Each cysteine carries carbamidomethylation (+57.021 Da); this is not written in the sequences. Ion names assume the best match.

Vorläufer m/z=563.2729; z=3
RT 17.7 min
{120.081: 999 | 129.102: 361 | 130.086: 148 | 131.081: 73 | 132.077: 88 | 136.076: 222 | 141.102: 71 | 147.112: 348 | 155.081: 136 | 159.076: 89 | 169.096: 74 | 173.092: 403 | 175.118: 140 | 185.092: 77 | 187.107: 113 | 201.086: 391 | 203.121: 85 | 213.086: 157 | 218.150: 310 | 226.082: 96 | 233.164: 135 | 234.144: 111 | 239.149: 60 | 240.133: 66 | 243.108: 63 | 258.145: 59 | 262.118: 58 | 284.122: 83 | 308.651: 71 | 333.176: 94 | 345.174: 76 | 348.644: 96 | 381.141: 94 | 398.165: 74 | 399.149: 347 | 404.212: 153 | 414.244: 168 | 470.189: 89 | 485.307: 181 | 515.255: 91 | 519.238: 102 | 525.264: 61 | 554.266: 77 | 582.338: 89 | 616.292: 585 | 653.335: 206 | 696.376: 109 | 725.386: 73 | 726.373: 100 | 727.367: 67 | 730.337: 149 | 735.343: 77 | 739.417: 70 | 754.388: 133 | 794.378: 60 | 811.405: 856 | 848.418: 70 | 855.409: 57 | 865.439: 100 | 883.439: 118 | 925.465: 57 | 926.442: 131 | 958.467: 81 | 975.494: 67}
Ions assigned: immonium F (120.08), b8+ (811.41), y6+ (616.29), y1-H2O+ (129.10), y1+ (147.11), PDAD internal (399.15), y2+ (218.15), b4+ (414.24), PD internal (213.09), y4+ (404.21), y7+ (730.34), y1-NH3+ (130.09), b7+ (696.38), y5+ (519.24), y3+ (333.18), b2+ (159.08), PDADA internal (470.19), b6+ (582.34), PDA internal (284.12), b9+ (958.47), PD-CO internal (185.09), PA internal (169.10), PAND internal (398.17), a2+ (131.08), y6++ (308.65), PA-CO internal (141.10), b3-H2O+ (240.13), b8-NH3+ (794.38), b3+ (258.15), FN internal (262.12)
Rank 1: GTVRPANDFNPDADAK
Match confidence: confident
Calculated monoisotopic mass: 1686.7962 Da | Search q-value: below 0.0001 | Source protein: Annexin A6 (ANXA6, P08133) | Location: 355-370 | Species: Homo sapiens | Order not fixed by the main ion series: G1-T2, P5-A6

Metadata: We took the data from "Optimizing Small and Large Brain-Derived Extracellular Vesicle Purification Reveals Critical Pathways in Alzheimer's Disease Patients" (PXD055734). Organism(s): Homo sapiens. Recorded for this sample: material: brain-derived extracellular vesicles (prefrontal cortex, post-mortem); clinical group: Alzheimer's disease; extract: enriched-large extracellular vesicles; brain dissociation enzyme: collagenase. The digest was prepared with trypsin. Spectra were recorded on Q Exactive using HCD fragmentation.